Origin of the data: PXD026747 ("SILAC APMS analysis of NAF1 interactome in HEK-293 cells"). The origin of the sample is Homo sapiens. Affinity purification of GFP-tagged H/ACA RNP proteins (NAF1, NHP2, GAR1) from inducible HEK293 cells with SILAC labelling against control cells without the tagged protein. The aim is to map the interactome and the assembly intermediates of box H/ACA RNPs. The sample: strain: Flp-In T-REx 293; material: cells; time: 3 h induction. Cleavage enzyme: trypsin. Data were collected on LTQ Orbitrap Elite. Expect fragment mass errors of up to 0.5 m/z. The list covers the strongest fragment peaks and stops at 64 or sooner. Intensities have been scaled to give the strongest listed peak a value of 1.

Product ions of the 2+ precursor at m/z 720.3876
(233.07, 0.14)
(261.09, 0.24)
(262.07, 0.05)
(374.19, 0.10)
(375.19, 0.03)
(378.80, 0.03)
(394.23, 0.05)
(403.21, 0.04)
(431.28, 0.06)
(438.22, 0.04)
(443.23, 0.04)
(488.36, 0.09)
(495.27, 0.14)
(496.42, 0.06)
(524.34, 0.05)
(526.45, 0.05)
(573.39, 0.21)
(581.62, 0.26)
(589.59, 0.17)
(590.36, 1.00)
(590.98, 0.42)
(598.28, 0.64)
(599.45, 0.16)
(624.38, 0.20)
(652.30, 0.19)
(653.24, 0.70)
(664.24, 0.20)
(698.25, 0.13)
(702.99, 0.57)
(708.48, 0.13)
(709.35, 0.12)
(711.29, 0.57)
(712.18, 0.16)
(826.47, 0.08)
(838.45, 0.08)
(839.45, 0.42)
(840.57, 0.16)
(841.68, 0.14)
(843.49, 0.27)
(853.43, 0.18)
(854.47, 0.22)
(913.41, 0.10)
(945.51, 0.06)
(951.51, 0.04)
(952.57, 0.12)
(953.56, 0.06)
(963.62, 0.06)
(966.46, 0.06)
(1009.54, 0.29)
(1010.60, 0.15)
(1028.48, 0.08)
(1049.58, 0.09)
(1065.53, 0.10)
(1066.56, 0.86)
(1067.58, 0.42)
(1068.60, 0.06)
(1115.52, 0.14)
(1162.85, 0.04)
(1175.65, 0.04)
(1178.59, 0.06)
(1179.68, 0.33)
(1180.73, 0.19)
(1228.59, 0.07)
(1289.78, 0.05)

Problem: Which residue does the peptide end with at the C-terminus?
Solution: K = lysine.

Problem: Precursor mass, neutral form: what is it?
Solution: M = (m/z − 1.00728) × 2 = 1438.761 Da.

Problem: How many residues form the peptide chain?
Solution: 13 residues long.

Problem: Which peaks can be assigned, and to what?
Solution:
mz,ion
233.07,a2
261.09,b2
374.19,b3
375.19,b3 M+1
394.23,y3
403.21,a4
431.28,b4
488.36,b5
495.27,y4
496.42,y4 M+1
573.39,a6
590.36,y11(2+)
624.38,y5
711.29,precursor-H2O(2+)
839.45,y7
840.57,y7 M+1
945.51,b9
952.57,y8
953.56,y8 M+1
1009.54,y9
1010.60,y9 M+1
1028.48,b10-H2O
1049.58,y10-NH3
1066.56,y10
1067.58,y10 M+1
1179.68,y11
1180.73,y11 M+1
1289.78,b12

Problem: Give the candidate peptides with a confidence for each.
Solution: {"LFIGGLNTETNEK[Label:2H(4)]": 0.99}

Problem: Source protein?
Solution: RNA-binding motif protein, X chromosome (RBMX, P38159), residues 10 to 22; it is shared, with other genes numbering 1.